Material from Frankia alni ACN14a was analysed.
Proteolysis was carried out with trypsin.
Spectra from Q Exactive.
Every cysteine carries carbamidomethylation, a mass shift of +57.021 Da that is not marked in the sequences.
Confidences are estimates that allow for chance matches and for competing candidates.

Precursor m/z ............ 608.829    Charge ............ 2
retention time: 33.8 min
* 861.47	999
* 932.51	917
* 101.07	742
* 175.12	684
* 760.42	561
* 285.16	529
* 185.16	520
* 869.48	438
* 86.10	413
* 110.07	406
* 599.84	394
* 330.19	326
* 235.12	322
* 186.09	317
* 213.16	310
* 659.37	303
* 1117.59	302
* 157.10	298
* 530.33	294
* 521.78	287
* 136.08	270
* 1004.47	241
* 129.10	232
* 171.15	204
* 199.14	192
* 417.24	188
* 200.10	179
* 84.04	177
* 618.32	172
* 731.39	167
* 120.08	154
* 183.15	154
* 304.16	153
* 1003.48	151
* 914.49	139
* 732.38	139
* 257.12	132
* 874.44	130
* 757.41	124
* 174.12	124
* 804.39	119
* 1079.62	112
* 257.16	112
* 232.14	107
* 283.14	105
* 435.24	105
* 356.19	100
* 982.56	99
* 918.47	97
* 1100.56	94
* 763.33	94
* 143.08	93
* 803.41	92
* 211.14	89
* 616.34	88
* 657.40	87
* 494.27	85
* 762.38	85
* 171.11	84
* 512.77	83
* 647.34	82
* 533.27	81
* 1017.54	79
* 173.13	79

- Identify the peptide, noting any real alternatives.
  VGQATTELLER, 0.99

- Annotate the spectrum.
  175.12: y1; 304.16: y2; 417.24: y3; 530.33: y4; 659.37: y5; 330.19: y5(2+); 760.42: y6; 861.47: y7; 932.51: y8; 1117.59: y10; 157.10: b2; 285.16: b3; 356.19: b4; 914.49: y8-18; 521.78: y9-18(2+); 1100.56: y10-17; 129.10: a2; 257.16: a3; 186.09: int GQ; 200.10: int QA; 257.12: int GQA; 84.04: immonium E-18; 86.10: immonium L/I; 101.07: immonium Q
Looks chimeric with: HPLPDVAALQR, charge 2, m/z 608.84; its peaks: 235.12: b2; 657.40: y6; 869.48: y8; 982.56: y9; 1079.62: y10